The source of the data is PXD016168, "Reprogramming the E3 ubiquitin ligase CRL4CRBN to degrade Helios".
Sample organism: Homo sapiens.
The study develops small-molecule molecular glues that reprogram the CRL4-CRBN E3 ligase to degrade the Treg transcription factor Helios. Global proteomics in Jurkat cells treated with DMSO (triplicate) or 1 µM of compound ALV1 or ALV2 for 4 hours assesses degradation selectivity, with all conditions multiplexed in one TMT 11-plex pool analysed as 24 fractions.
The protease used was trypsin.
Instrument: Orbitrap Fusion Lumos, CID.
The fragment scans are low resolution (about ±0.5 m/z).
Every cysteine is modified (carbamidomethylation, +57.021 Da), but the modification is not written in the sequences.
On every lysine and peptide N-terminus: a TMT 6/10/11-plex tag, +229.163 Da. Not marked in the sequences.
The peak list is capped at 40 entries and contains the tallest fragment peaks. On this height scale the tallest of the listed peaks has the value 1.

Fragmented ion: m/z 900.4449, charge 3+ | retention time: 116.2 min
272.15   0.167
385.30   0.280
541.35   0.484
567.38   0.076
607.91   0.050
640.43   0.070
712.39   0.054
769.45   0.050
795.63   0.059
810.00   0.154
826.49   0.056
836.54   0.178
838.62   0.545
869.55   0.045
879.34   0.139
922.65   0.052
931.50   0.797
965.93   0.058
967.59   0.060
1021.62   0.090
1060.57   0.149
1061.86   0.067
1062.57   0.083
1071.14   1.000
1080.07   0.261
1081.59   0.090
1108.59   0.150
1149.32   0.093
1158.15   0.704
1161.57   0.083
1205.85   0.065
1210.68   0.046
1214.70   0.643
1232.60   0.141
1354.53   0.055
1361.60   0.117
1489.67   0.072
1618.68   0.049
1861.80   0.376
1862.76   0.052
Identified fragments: 272.15 (y2+); 385.30 (y3+); 541.35 (y5+); 640.43 (y6+); 712.39 (b4+); 769.45 (b5+); 810.00 (b13++); 826.49 (b6+); 838.62 (y8+); 869.55 (a7+); 879.34 (b7-H2O+); 922.65 (b15-H2O++); 931.50 (b15++); 965.93 (y18++); 967.59 (y9+); 1021.62 (b17-H2O++); 1071.14 (b18-H2O++); 1080.07 (b18++); 1081.59 (y10+); 1108.59 (b19++); 1149.32 (b20-H2O++); 1158.15 (b20++); 1161.57 (b9+); 1205.85 (b21-H2O++); 1210.68 (y11+); 1214.70 (b21++); 1232.60 (b10+); 1361.60 (b11+); 1489.67 (b12+); 1618.68 (b13+); 1861.80 (b15+); 1862.76 (b15+ isotope)
Assignment: TYSMGGAYTAEQENEPTVGVIPR [high, 99%]
Modifications: only the fixed ones; Formula: C114[13C]4H184N29[15N]O40S; Calculated monoisotopic mass: 2698.3111 Da; Share of listed intensity explained: 91%; Cleavages seen: 15 of 22; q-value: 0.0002; Protein's organism: Homo sapiens; Precursor neutral mass: 2698.313 Da